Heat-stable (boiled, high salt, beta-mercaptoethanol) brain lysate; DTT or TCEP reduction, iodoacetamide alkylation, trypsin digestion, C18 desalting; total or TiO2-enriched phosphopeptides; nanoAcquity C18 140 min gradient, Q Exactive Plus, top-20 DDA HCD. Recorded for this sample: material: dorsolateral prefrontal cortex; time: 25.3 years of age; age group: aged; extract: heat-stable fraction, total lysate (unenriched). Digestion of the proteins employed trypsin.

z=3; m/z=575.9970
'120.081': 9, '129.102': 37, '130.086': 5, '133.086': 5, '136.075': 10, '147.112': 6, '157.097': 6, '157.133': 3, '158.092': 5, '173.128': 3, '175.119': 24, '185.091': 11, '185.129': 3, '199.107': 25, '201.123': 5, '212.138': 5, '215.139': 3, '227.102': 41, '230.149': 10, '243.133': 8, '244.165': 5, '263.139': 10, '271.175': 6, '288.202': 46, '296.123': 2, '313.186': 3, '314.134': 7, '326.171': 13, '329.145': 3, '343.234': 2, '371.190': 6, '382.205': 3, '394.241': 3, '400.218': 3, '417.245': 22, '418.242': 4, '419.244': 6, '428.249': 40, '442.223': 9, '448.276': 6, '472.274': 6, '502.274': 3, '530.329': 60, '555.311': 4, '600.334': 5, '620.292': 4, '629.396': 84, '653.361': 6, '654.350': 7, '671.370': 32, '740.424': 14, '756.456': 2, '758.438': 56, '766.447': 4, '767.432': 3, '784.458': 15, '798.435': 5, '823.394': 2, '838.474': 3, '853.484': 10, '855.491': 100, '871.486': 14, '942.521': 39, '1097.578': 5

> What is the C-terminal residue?
The residue is arginine (R).

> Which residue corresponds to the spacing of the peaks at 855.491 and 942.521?
Observed difference: 87.030. Matching residue: serine (S). Residue mass: 87.032.

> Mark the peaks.
175.119 y1, 288.202 y2, 417.245 y3, 530.329 y4, 629.396 y5, 758.438 y6, 855.491 y7, 428.249 y7++, 942.521 y8, 230.149 b2, 343.234 b3, 472.274 b4, 600.334 b5, 671.370 b6, 784.458 b7, 871.486 b8, 1097.578 b10, 158.092 y1-NH3, 271.175 y2-NH3, 400.218 y3-NH3, 740.424 y6-H2O, 419.244 y7-H2O++, 555.311 y10-NH3++, 212.138 b2-H2O, 653.361 b6-H2O, 654.350 b6-NH3, 766.447 b7-H2O, 767.432 b7-NH3, 756.456 a7, 157.097 internal SP-CO, 157.133 internal AL-CO, 173.128 internal LS-CO, 185.091 internal SP, 185.129 internal AL, 199.107 internal PE-CO, 201.123 internal LS, 215.139 internal LE-CO, 227.102 internal PE, 243.133 internal LE, 296.123 internal SPE-H2O, 313.186 internal QAL, 314.134 internal SPE, 326.171 internal PEV, 329.145 internal EQA, 371.190 internal LEQ

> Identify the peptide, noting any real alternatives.
TKLEQALSPEVLELR
Probability correct: 0.95
Not ruled out: KTLEQALSPEVLELR [0.05]
These differ by one swap of neighbours.

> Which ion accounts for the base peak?
The peak at m/z 855.491 is y7: the last 7 residues (PEVLELR), charge 1+.